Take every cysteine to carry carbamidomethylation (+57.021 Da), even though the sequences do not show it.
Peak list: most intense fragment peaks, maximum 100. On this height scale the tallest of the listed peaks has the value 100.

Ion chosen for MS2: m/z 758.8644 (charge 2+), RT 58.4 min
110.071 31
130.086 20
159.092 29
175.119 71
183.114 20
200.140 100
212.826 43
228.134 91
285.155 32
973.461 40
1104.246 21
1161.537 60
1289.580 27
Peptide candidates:
  NLGAGMSGGTAYVYR (confidence 90%)
Modifications: none
Calculated monoisotopic mass: 1515.7140 Da
Mass error: +0.2 ppm
Bond coverage: 5 of 14
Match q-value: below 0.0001
Observed mass: 1515.714 Da
Residues whose order the peaks leave open: N1-L2, G5-M6, S7-Y14
Peak annotations: 175.119 (y1), 200.140 (a2), 228.134 (b2), 285.155 (b3), 973.461 (y9), 1161.537 (y11), 1289.580 (y13)

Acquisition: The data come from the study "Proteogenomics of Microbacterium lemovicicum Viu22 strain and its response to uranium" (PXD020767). Taxon: Microbacterium sp. LEw-1055. Cleaved with trypsin. Measurements were performed with Q Exactive HF as the instrument.